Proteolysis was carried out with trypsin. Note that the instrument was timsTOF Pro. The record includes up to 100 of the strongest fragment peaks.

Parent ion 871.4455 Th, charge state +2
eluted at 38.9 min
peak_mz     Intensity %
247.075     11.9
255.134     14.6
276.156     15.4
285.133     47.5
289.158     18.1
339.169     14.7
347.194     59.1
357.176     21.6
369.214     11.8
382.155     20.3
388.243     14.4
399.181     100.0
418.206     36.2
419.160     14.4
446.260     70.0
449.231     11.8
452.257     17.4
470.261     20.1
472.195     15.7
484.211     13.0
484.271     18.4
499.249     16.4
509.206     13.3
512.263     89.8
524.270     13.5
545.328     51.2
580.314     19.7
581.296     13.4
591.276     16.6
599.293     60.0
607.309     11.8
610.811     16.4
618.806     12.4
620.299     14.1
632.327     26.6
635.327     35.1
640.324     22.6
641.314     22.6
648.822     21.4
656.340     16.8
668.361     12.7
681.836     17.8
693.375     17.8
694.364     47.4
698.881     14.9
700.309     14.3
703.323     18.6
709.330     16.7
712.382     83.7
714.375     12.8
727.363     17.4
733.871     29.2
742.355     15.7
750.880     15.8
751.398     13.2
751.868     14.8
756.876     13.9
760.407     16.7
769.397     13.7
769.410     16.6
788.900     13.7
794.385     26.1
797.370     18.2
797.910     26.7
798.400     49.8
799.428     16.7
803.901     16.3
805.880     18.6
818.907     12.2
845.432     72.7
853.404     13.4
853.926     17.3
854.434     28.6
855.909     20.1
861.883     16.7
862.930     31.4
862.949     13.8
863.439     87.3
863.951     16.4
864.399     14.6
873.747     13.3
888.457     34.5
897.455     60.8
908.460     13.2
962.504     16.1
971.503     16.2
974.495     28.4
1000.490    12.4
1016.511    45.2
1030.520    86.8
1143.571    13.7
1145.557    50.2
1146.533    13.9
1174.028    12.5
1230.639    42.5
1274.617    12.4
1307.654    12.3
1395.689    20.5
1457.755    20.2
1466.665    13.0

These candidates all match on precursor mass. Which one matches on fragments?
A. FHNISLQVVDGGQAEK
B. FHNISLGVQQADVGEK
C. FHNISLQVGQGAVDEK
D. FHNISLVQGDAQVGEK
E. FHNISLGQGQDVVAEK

E

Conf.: confident, 99%
Fragment matches:
y_2+ 276.16
y_3+ 347.19
y_4+ 446.26
y_5+ 545.33
y_8+ 845.43
y_10+ 1030.52
y_12+ 1230.64
y_14+ 1457.76
y_15++ 797.91
b_2+ 285.13
b_3+ 399.18
b_4+ 512.26
b_5+ 599.29
b_6+ 712.38
b_7+ 769.40
b_8+ 897.46
b_8++ 449.23
b_12++ 648.82
b_13+ 1395.69
b_14++ 733.87
b_15++ 798.40
y_12-NH3++ 607.31
y_15-H2O++ 788.90
b_3-NH3+ 382.16
b_6-H2O+ 694.36
b_7-H2O+ 751.40
p-NH3++ 862.93